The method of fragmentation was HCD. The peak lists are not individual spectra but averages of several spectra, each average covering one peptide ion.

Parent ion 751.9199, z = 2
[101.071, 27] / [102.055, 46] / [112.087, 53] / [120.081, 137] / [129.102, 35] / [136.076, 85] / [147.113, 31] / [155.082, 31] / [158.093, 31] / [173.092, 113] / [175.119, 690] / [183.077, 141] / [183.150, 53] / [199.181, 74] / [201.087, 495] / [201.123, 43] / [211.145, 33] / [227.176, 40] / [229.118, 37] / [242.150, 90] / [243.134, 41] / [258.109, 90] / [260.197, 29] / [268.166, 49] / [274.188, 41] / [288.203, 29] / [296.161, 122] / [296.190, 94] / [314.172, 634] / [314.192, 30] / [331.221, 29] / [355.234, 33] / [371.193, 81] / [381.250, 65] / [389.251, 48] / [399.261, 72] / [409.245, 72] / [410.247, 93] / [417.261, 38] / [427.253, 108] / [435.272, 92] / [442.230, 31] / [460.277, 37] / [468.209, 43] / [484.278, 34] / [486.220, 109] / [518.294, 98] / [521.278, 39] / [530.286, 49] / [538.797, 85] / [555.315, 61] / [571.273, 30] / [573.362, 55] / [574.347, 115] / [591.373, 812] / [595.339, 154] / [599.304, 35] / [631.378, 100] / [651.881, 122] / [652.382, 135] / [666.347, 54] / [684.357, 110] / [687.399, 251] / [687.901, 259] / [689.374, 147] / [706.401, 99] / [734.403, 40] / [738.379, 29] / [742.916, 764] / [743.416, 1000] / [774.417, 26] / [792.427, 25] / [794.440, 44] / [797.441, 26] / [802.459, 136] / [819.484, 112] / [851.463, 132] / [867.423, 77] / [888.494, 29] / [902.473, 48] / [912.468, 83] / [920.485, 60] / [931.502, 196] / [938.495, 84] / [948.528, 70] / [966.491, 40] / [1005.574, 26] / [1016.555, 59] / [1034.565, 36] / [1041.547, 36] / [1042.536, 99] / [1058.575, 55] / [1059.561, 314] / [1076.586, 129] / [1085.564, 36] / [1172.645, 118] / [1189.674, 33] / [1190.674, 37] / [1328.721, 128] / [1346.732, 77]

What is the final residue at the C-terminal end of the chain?
Arginine (R)

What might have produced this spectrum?
EALIQEIDFLRR [0.99]

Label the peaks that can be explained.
{"y1": 175.12, "y2": 331.22, "y4": 591.37, "y5": 706.40, "y6": 819.48, "y6++": 410.25, "y7": 948.53, "y8": 1076.59, "y8++": 538.80, "y9": 1189.67, "y9++": 595.34, "y10++": 651.88, "y11++": 687.40, "b2": 201.09, "b3": 314.17, "b4": 427.25, "b5": 555.32, "b6": 684.36, "b7": 797.44, "b8": 912.47, "b11": 1328.72, "y1-NH3": 158.09, "y2-NH3": 314.19, "y4-H2O": 573.36, "y4-NH3": 574.35, "y5-NH3": 689.37, "y6-NH3": 802.46, "y7-NH3": 931.50, "y8-H2O": 1058.58, "y8-NH3++": 530.29, "b2-H2O": 183.08, "b3-H2O": 296.16, "b4-H2O": 409.25, "b6-H2O": 666.35, "a1": 102.06, "a2": 173.09, "a4": 399.26, "precursor-H2O++": 742.92, "int. LI-CO": 199.18, "int. ID-CO": 201.12, "int. LI": 227.18, "int. ID": 229.12, "int. IQ": 242.15, "int. EI": 243.13, "int. QE": 258.11, "int. LIQ": 355.23, "int. IQE": 371.19, "int. FLR": 417.26, "int. LIQE": 484.28, "int. QEID": 486.22, "Q immonium": 101.07, "R-NH3 immonium": 112.09, "F immonium": 120.08, "y10++ M+1": 652.38, "y11++ M+1": 687.90, "precursor-H2O++ M+1": 743.42, "y9 M+1": 1190.67}

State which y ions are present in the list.
y1, y2, y4, y5, y6, y7, y8, y9, y10 and y11.

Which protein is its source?
Keratin, type II cuticular Hb3 (KRT83, P78385), residues 235 to 246 (other genes whose proteins hold it: 2).